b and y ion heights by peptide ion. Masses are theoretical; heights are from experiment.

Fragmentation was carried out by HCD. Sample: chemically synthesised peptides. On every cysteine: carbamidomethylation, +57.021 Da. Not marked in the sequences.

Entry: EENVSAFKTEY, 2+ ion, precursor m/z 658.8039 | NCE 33
[182.081,52%] (y1)
[259.092,76%] (b2)
[311.124,2%] (y2)
[373.135,91%] (b3)
[412.171,13%] (y3)
[472.204,15%] (b4)
[540.266,76%] (y4)
[630.273,4%] (b6)
[687.335,57%] (y5)
[758.372,35%] (y6)
[777.341,2%] (b7)
[845.404,100%] (y7)
[944.472,13%] (y8)
[1006.484,7%] (b9)
[1058.515,15%] (y9)
[1135.527,4%] (b10)

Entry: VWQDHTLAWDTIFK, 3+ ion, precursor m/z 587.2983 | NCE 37
[147.113,45%] (y1)
[204.136,5%] (y3^2)
[286.155,20%] (b2)
[294.181,100%] (y2)
[333.653,2%] (b5^2)
[384.177,3%] (b6^2)
[405.213,2%] (y6^2)
[407.265,14%] (y3)
[508.313,28%] (y4)
[529.241,1%] (b4)
[569.277,8%] (b9^2)
[616.327,5%] (y10^2)
[623.340,21%] (y5)
[673.841,2%] (y11^2)
[737.870,2%] (y12^2)
[767.347,6%] (b6)
[807.391,4%] (b13^2)
[809.419,19%] (y6)
[830.910,3%] (y13^2)
[880.456,20%] (y7)
[951.468,4%] (b8)
[993.540,11%] (y8)
[1094.588,11%] (y9)
[1231.647,3%] (y10)
[1346.674,3%] (y11)

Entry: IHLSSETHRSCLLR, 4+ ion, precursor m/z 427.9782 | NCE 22
[175.119,3%] (y1)
[251.150,38%] (b2)
[288.203,2%] (y2)
[314.508,7%] (y7^3)
[334.174,1%] (b6^2)
[348.191,37%] (y8^3)
[354.521,1%] (b9^3)
[364.234,6%] (b3)
[391.205,2%] (y9^3)
[401.287,2%] (y3)
[402.729,8%] (y6^2)
[420.216,8%] (y10^3)
[449.226,20%] (y11^3)
[451.266,2%] (b4)
[471.259,32%] (y7^2)
[486.921,100%] (y12^3)
[521.782,30%] (y8^2)
[532.607,66%] (y13^3)
[538.298,3%] (b5)
[586.304,8%] (y9^2)
[629.820,22%] (y10^2)
[648.350,2%] (y5)
[667.341,8%] (b6)
[673.336,31%] (y11^2)
[729.878,3%] (y12^2)

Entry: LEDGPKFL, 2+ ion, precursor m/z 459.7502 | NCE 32
[132.102,30%] (y1)
[243.134,74%] (b2)
[252.663,2%] (y4^2)
[279.170,18%] (y2)
[281.173,2%] (y5^2)
[358.161,8%] (b3)
[407.265,14%] (y3)
[415.182,2%] (b4)
[504.318,33%] (y4)
[512.235,2%] (b5)
[561.340,72%] (y5)
[640.330,11%] (b6)
[676.366,100%] (y6)
[787.398,43%] (b7)
[805.409,62%] (y7)

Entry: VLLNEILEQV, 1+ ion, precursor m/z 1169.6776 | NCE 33
[213.160,46%] (b2)
[246.145,12%] (y2)
[326.244,29%] (b3)
[375.187,4%] (y3)
[440.287,14%] (b4)
[569.329,100%] (b5)
[682.413,32%] (b6)
[795.497,6%] (b7)
[924.540,4%] (b8)

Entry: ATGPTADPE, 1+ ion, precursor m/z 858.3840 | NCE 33
[173.092,7%] (b2)
[245.113,100%] (y2)
[327.166,19%] (b4)
[360.140,27%] (y3)
[428.214,21%] (b5)
[499.251,13%] (b6)
[614.278,59%] (b7)
[629.278,15%] (y6)
[686.299,13%] (y7)

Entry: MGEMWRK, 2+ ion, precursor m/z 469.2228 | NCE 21
[147.113,17%] (y1)
[189.069,27%] (b2)
[303.214,9%] (y2)
[310.671,2%] (y4^2)
[318.112,40%] (b3)
[375.192,25%] (y5^2)
[396.170,6%] (b6^2)
[403.703,79%] (y6^2)
[449.152,6%] (b4)
[489.293,37%] (y3)
[620.334,54%] (y4)
[635.232,2%] (b5)
[749.376,31%] (y5)
[791.333,16%] (b6)
[806.398,100%] (y6)

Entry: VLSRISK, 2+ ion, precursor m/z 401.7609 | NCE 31
[147.113,7%] (y1)
[213.160,9%] (b2)
[234.145,6%] (y2)
[347.229,2%] (y3)
[352.227,14%] (y6^2)
[456.293,6%] (b4)
[503.330,3%] (y4)
[569.377,2%] (b5)
[590.362,100%] (y5)
[656.409,6%] (b6)
[703.446,65%] (y6)